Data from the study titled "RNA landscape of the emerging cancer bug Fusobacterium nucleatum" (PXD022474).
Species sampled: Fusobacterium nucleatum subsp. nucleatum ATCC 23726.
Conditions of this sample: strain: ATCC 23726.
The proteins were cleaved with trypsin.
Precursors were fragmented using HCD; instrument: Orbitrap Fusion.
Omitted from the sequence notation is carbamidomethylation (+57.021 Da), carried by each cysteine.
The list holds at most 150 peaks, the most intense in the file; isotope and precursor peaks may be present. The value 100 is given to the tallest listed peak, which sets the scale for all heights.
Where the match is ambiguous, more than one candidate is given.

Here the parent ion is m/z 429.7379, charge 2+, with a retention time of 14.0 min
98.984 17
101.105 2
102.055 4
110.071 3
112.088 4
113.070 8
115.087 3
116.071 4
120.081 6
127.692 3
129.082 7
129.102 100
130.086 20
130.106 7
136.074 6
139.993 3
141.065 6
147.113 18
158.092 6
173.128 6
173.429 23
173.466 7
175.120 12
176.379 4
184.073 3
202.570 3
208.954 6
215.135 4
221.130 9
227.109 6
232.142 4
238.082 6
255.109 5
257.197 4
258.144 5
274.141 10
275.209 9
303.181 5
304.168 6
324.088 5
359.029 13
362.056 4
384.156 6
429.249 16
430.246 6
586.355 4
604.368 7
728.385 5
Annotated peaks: immonium E (102.055), a1 (113.070), y1-H2O (129.102), y1-NH3 (130.086), y1-H2O iso1 (130.106), b1 (141.065), y1 (147.113), b2-NH3 (238.082), b2 (255.109), y2-H2O (257.197), y2 (275.209), b3 (384.156), y5-H2O (586.355), y5 (604.368)
First choice: [Delta:H(2)C(2)]-NNESIKK (strong, 85%)
Calculated monoisotopic mass: 857.4607 Da; Matched intensity: 48%; Backbone bonds with an ion: 5 of 6; Neutral mass: 857.461 Da; Order taken from the database: S4-I5